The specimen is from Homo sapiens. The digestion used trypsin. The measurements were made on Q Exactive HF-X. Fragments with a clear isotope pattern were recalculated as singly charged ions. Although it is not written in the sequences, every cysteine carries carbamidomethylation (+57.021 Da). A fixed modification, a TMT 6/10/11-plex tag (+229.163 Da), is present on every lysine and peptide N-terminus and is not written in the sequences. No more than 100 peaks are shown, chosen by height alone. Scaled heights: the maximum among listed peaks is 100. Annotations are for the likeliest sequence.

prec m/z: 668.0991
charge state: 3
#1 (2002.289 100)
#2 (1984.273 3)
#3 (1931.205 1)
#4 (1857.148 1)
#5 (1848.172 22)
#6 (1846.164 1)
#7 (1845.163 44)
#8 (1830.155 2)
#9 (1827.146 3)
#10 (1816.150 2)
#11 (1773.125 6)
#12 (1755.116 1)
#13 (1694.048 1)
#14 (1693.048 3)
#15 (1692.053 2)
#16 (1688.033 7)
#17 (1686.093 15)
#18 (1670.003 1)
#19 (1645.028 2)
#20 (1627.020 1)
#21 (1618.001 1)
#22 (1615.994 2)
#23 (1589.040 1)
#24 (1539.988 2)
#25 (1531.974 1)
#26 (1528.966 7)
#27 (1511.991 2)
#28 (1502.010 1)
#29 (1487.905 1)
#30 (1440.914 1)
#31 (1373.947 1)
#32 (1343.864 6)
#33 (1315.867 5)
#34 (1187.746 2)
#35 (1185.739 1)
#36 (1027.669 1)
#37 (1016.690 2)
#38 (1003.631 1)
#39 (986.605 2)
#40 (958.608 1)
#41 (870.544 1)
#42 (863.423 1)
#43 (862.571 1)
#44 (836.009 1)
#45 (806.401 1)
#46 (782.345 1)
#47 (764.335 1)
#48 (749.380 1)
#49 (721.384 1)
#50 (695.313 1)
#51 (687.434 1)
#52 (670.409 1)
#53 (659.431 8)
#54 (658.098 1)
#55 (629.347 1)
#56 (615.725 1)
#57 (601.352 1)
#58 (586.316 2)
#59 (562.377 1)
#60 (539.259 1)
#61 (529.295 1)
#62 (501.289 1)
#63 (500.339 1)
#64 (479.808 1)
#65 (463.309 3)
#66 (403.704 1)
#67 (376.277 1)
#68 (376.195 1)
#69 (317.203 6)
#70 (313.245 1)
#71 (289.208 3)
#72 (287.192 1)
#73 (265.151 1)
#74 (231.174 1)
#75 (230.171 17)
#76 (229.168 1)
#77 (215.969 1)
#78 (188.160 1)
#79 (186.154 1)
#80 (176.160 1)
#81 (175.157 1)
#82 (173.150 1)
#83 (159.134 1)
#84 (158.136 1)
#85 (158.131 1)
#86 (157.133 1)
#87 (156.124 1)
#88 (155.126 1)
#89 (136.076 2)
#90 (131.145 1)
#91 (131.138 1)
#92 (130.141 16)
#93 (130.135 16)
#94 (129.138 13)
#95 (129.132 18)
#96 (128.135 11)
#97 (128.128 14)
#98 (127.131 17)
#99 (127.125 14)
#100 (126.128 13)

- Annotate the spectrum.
  2002.289 parent, 129.132 reporter, 230.171 intact tag, 127.131 reporter, 130.135 reporter, 130.141 reporter, 1686.093 y9, 127.125 reporter, 128.128 reporter, 129.138 reporter, 126.128 reporter, 128.135 reporter, 659.431 y4, 1343.864 b6, 317.203 b1, 1315.867 a6, 463.309 y2, 289.208 a1, 1016.690 y5, 1539.988 b8, 986.605 b5, 1511.991 a8, 1373.947 y6, 376.277 y1, 231.174 intact tag 13C, 1627.020 b9, 629.347 b4, 1589.040 y8, 562.377 y3, 1502.010 y7, 131.138 reporter, 601.352 a4, 501.289 b3, 131.145 reporter, 958.608 a5, 500.339 y5-NH3++, 1440.914 b7

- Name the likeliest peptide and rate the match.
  {"SPSQKKPVSK": "near certain"}

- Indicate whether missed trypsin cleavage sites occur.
  1, on the C-terminal side of K5.

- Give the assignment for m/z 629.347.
  The signal at m/z 629.347 corresponds to b4, namely the first 4 residues (SPSQ), charge 1+.